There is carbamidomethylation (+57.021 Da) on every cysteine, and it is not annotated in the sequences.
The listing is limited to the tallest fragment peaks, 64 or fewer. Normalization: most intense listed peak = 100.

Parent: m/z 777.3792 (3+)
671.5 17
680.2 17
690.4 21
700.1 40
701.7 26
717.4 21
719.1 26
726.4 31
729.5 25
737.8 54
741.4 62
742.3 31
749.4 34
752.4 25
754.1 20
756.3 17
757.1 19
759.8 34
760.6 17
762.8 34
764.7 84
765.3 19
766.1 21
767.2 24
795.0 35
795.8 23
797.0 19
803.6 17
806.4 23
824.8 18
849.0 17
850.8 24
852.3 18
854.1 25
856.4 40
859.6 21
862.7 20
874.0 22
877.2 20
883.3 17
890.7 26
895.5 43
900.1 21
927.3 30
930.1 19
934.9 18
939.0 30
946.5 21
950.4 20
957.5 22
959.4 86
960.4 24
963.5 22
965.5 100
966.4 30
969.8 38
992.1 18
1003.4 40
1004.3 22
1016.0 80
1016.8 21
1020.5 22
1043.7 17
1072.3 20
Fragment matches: b12^2 (737.8), y6 (741.4), y6 13C (742.3), y12^2 (754.1), y13^2 (803.6), y14^2 (854.1), y7 (856.4), y8 (1003.4), y8 13C (1004.3), y17^2 (1043.7)
Candidates, best first: {"DEESYTVFKDLFDPIIQDR": 0.99}
Mods: none
Theoretical neutral mass: 2329.1114 Da
Backbone bonds with an ion: 7 of 18
Measured neutral mass: 2329.116 Da

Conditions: Cleavage enzyme: trypsin. The technique used to fragment the peptides was CID. Low-resolution MS/MS; allow 0.5 m/z on fragment masses.